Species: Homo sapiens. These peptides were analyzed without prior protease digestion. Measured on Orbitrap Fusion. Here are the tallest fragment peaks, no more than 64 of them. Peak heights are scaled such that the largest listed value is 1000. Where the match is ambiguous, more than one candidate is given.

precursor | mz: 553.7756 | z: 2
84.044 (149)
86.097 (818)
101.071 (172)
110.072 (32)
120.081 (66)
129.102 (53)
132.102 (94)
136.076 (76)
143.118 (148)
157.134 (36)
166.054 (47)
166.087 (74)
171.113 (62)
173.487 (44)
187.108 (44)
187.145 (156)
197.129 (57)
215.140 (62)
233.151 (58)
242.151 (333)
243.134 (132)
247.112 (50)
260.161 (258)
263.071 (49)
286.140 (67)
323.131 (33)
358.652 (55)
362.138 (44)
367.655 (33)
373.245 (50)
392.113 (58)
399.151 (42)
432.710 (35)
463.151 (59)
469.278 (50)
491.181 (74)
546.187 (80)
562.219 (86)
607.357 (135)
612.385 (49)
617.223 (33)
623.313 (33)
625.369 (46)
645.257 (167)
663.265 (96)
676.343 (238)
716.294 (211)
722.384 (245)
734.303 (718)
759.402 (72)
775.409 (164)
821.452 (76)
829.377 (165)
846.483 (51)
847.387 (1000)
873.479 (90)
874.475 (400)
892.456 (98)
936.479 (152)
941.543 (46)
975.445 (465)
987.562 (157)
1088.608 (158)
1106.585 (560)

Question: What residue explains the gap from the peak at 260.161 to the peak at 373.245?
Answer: The interval measures 113.084 and matches leucine or isoleucine (L/I), residue mass 113.084.

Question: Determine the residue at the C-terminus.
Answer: Residue: leucine or isoleucine (L/I).

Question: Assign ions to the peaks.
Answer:
132.102	y1 +L
260.161	y2 +Q
373.245	y3 +L
247.112	b2 +VM(+15.99)
362.138	b3 +D
491.181	b4 +E
562.219	b5 +A
663.265	b6 +T
734.303	b7 +A
847.387	b8 +L
975.445	b9 +Q
242.151	y2-H2O
243.134	y2-NH3
645.257	b6-H2O
716.294	b7-H2O
829.377	b8-H2O
263.071	int M(+15.99)D
392.113	int M(+15.99)DE
463.151	int M(+15.99)DEA
84.044	immonium E-H2O
86.097	immonium L/I
101.071	immonium Q

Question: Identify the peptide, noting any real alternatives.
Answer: VM(+15.99)DEATALQL
Confidence: very high, 99%
Also possible: n/a
Probably mixed in: GLDVDGIYRV (2+, m/z 553.80): b2 171.113, b3 286.140, y5 607.357, y6 722.384, y7 821.452, y8 936.479